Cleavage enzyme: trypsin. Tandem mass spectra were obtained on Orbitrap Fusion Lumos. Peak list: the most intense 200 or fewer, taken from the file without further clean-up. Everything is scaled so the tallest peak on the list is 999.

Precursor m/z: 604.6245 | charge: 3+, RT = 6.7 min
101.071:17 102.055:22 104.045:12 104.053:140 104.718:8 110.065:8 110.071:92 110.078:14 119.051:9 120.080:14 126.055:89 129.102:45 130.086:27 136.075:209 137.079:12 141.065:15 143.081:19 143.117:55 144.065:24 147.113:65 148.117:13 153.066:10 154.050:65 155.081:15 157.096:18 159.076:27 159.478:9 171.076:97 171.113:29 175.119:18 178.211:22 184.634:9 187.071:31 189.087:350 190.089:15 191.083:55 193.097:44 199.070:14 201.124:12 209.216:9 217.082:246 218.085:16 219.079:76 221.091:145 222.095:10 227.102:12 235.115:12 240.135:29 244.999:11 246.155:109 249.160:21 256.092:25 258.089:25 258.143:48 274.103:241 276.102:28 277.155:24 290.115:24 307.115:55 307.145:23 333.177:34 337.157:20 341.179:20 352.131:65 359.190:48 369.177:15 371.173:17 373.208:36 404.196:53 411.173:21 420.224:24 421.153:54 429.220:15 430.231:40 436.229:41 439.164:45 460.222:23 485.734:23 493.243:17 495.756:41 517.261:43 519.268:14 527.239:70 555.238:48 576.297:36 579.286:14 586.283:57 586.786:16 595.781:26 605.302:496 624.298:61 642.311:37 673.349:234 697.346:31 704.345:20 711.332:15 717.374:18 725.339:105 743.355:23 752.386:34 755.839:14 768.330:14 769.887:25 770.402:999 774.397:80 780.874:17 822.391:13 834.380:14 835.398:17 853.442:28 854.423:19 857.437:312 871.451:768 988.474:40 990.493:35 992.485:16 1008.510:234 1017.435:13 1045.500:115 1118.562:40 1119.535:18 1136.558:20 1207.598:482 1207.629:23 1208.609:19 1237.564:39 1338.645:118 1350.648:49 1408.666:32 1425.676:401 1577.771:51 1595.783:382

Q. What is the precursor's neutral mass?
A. First m/z − 1.00728, then × 3: 1810.852 Da.

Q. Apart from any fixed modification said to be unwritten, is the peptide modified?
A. Negative.

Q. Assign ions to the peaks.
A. 147.113 = y1, 373.208 = y3, 430.231 = y4, 517.261 = y5, 717.374 = y7, 359.190 = y7++, 774.397 = y8, 871.451 = y9, 436.229 = y9++, 1008.510 = y10, 1136.558 = y11, 1207.598 = y12, 1338.645 = y13, 1425.676 = y14, 769.887 = y15++, 1595.783 = y16, 217.082 = b2, 274.103 = b3, 129.102 = y1-H2O, 130.086 = y1-NH3, 258.143 = y2-H2O, 586.283 = y6-H2O, 853.442 = y9-H2O, 854.423 = y9-NH3, 990.493 = y10-H2O, 495.756 = y10-H2O++, 1118.562 = y11-H2O, 1119.535 = y11-NH3, 1577.771 = y16-H2O, 199.070 = b2-H2O, 256.092 = b3-H2O, 369.177 = b4-H2O, 595.781 = b12-H2O++, 711.332 = b15-H2O++, 189.087 = a2, 143.117 = GL-CO internal, 155.081 = PG internal, 159.076 = EG-CO internal, 171.113 = GL internal, 187.071 = EG internal, 191.083 = SM-CO internal, 201.124 = LS internal, 219.079 = SM internal, 227.102 = PE internal, 290.115 = SMA internal, 101.071 = immonium Q, 102.055 = immonium E, 104.053 = immonium M, 110.071 = immonium H, 148.117 = y1 isotope, 190.089 = a2 isotope, 218.085 = b2 isotope, 1208.609 = y12 isotope

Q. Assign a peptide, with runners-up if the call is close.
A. SEGLSMAQHPGLSSGPEK
Reliability: 99%